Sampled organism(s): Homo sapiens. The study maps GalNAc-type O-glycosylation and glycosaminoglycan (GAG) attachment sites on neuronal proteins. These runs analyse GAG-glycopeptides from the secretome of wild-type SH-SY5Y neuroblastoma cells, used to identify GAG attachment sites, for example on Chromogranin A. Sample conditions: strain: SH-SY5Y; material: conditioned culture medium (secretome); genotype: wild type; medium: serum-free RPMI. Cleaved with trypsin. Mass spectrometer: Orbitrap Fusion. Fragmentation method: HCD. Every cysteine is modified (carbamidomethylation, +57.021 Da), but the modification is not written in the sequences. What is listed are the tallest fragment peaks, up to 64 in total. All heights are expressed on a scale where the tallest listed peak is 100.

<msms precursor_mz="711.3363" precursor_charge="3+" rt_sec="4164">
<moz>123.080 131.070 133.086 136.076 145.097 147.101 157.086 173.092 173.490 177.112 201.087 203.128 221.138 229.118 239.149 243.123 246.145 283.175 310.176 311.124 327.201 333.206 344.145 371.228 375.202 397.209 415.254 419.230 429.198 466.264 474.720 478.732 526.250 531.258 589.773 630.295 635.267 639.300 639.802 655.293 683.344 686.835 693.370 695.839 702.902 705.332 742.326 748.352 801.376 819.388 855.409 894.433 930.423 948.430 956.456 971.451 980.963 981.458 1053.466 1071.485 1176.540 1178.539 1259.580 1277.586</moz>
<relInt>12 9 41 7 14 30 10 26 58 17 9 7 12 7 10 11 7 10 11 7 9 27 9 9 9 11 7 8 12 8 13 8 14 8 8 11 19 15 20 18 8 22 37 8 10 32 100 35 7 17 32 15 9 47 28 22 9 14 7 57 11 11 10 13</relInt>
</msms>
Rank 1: TAFDEAIAELDTLSEESYK (confidence 0.99)
Modifications: none; Share of listed intensity explained: 52%; Cleavages seen: 13 of 18; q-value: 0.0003; Protein: 14-3-3 protein zeta/delta (YWHAZ, P63104); Protein's organism: Homo sapiens; Observed mass: 2130.987 Da; Residues whose order the peaks leave open: T1-A2, F3-A6, Y18-K19
Peaks accounted for: 742.326 -> y6 | 1071.485 -> y9 | 948.430 -> b9 | 748.352 -> b7 | 855.409 -> y7 | 705.332 -> parent-H2O+++ | 956.456 -> y8 | 173.092 -> b2 | 971.451 -> y17-H2O++ | 635.267 -> b6 | 655.293 -> y5 | 819.388 -> b8 | 526.250 -> y4 | 145.097 -> a2 | 1277.586 -> b12 | 429.198 -> int(DEAI) | 397.209 -> y3 | 310.176 -> y2 | 1176.540 -> b11 | 1259.580 -> b12-H2O | 201.087 -> int(EA) | 930.423 -> b9-H2O | 478.732 -> y8++ | 1053.466 -> y9-H2O | 136.076 -> Y immonium | 229.118 -> int(LD) | 801.376 -> b8-H2O